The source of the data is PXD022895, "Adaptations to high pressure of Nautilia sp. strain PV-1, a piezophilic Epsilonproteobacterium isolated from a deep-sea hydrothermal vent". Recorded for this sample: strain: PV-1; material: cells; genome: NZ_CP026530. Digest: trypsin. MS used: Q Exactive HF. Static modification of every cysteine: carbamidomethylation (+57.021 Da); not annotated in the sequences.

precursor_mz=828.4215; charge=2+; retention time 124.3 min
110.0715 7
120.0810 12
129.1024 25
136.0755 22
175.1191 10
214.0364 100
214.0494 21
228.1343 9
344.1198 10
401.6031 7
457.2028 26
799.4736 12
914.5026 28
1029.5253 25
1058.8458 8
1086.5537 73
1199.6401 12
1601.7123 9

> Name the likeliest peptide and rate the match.
INNDLGN[Deamidated]DLGNLLNR
Est. probability: 99%

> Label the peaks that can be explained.
y_1 at 175.1191 | y_7 at 799.4736 | y_8 at 914.5026 | y_9 at 1029.5253 | y_10 at 1086.5537 | y_11 at 1199.6401 | b_2 at 228.1343 | b_4 at 457.2028 | int. NND at 344.1198

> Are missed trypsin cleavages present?
No site was missed.

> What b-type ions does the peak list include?
b2 and b4.

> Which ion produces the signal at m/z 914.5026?
Peak m/z 914.5026 -> y_8: the last 8 residues (DLGNLLNR), charge 1+.

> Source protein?
Methionine--tRNA ligase (metG, B9L5J8, Nautilia profundicola), residues 350 to 364.